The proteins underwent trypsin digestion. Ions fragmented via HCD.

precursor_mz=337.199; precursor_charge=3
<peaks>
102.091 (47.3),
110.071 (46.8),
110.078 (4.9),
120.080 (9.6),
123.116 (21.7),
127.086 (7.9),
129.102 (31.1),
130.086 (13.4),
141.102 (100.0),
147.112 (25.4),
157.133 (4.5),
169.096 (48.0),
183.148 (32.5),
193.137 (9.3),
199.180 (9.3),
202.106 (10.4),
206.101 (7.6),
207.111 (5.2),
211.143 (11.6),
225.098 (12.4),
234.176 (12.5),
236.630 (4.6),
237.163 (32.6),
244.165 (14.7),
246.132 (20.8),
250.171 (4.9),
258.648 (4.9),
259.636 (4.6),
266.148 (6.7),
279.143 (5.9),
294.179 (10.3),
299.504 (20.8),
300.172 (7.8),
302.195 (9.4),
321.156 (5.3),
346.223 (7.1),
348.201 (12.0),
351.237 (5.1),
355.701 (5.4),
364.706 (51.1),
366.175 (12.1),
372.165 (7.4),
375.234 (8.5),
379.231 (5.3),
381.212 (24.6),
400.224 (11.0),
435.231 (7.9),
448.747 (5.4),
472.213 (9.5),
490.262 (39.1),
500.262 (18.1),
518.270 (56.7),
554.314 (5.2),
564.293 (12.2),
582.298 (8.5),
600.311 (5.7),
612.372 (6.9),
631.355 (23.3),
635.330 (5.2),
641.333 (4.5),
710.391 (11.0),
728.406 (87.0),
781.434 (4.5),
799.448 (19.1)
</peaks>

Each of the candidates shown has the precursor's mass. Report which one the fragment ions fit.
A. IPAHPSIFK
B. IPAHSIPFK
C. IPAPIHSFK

C

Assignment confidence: very high, 99%
Peak labels: 110.07: imm. H; 120.08: imm. F; 129.10: y1-H2O; 130.09: y1-NH3; 141.10: int(PA-CO); 147.11: y1; 169.10: int(PA); 183.15: a2; 211.14: b2; 225.10: int(HS); 259.64: y4++; 266.15: int(PAP); 294.18: y2; 299.50: y8+++; 348.20: int(PIH); 351.24: a4; 355.70: y6-H2O++; 364.71: y6++; 372.17: int(HSF); 379.23: b4; 381.21: y3; 400.22: y7++; 435.23: int(PIHS); 448.75: y8++; 500.26: y4-H2O; 518.27: y4; 582.30: int(PIHSF); 631.36: y5; 710.39: y6-H2O; 728.41: y6; 781.43: y7-H2O; 799.45: y7